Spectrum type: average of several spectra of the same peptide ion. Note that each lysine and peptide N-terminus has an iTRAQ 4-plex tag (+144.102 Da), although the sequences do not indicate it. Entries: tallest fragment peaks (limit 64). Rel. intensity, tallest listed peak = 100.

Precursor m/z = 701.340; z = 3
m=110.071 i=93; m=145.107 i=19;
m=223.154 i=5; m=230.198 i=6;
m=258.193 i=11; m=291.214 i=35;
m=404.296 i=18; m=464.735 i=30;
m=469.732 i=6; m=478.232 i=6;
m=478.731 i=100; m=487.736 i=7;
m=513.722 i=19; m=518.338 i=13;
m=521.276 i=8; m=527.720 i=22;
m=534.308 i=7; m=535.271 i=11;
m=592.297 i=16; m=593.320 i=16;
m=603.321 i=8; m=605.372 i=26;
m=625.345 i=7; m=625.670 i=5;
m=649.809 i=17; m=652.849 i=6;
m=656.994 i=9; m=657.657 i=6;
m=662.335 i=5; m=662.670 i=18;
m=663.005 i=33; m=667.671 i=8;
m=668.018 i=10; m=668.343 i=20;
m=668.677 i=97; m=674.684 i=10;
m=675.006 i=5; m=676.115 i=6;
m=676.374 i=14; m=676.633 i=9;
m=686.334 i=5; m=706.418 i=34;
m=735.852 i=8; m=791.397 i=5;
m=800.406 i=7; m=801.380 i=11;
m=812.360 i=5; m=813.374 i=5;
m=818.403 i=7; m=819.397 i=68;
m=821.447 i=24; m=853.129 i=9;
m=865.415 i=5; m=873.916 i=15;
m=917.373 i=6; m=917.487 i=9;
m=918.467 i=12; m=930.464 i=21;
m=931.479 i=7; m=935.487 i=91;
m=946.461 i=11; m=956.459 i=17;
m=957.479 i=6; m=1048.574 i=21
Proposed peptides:
1) LFES[Phospho]SEHINDTSNLK (confidence 60%)
2) LFESS[Phospho]EHINDTSNLK (confidence 35%)
The peaks do not settle the modification site.
Organism: Mus musculus
Peak identities, taking the likeliest candidate:
- y1, 291.214
- y2, 404.296
- y3, 518.338
- y4, 605.372
- y5, 706.418
- y6, 821.447
- y7, 935.487
- y8, 1048.574
- y9++, 593.320
- b1, 258.193
- b3, 534.308
- b6, 917.373
- b7++, 527.720
- y7-H2O, 917.487
- y7-NH3, 918.467
- y14-H3PO4++, 873.916
- b4-H3PO4, 603.321
- b6-H3PO4, 819.397
- b7-H3PO4, 956.459
- b7-H3PO4++, 478.731
- b8-H3PO4++, 535.271
- b9-H3PO4++, 592.297
- b10-H3PO4++, 649.809
- a1, 230.198
- p-H3PO4+++, 668.677
- immonium H, 110.071
- whole tag, 145.107

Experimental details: Sample origin: Mus musculus. Fragmentation by HCD.